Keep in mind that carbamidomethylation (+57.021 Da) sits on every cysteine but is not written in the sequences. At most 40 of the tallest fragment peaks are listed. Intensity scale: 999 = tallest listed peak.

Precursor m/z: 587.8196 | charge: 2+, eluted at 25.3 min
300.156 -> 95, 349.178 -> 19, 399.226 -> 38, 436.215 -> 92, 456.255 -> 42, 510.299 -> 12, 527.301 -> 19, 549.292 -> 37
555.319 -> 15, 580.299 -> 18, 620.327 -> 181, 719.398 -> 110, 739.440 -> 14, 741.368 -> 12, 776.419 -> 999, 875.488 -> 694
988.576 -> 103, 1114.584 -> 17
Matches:
1. DALVGVAISSDK	99%
Mods: none
Theoretical neutral mass: 1173.6241 Da
Backbone bonds with an ion: 8 of 11
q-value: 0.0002
Neutral mass: 1173.625 Da
Annotation: b3 at 300.156; y3 at 349.178; b4 at 399.226; y5 at 549.292; b6 at 555.319; y6 at 620.327; y7 at 719.398; b8 at 739.440; y8 at 776.419; y9 at 875.488; y10 at 988.576

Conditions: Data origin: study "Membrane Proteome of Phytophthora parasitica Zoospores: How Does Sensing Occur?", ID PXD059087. This sample is of Phytophthora nicotianae origin. Sample details: material: zoospore flagella membrane fraction; time: zoospore stage; medium: V8 liquid medium, then 2% water agar for 7 days, zoospores released in water; extract: membrane-enriched (Mem-PER), SDS-PAGE gel band in-gel tryptic digest. Protease: trypsin. Spectra from timsTOF Pro.